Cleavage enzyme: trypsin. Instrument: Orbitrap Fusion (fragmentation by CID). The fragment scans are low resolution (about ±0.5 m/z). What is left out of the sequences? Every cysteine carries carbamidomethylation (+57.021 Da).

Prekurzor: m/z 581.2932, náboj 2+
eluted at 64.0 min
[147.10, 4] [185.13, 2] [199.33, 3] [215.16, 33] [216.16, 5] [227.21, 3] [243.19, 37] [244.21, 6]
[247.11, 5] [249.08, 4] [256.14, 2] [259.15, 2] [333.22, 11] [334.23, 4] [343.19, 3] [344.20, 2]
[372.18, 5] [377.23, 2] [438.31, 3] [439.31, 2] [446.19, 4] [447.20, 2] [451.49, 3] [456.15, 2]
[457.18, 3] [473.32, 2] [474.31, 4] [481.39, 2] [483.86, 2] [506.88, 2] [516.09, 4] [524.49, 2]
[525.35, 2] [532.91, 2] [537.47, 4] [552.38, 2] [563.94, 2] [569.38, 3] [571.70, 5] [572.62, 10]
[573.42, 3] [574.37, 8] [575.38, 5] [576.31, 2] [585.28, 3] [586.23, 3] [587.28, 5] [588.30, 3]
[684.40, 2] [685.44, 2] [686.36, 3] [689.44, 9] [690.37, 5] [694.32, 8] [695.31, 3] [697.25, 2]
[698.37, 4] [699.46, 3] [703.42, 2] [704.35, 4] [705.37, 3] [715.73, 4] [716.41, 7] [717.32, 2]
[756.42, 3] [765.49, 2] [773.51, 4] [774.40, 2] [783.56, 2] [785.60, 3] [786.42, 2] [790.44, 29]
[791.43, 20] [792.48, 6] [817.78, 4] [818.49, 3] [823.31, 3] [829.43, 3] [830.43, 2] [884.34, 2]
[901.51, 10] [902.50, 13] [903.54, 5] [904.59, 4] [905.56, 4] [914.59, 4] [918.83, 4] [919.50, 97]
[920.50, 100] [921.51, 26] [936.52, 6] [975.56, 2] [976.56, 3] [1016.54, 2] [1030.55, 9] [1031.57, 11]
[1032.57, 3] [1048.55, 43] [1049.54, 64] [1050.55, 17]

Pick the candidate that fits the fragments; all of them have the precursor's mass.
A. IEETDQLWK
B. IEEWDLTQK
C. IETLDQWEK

A (IEETDQLWK). Per candidate, the matched b and y ions number 15 for A, 8 for B and 10 for C.

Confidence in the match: confident, 99%
Annotation: 147.10 = y1; 215.16 = a2; 243.19 = b2; 333.22 = y2; 372.18 = b3; 473.32 = b4; 572.62 = precursor-H2O++; 574.37 = y4; 689.44 = y5; 690.37 = y5 iso1; 698.37 = b6-H2O; 716.41 = b6; 717.32 = b6 iso1; 790.44 = y6; 829.43 = b7; 901.51 = y7-H2O; 902.50 = y7-NH3; 903.54 = y7-NH3 iso1; 919.50 = y7; 1030.55 = y8-H2O; 1031.57 = y8-NH3; 1032.57 = y8-NH3 iso1; 1048.55 = y8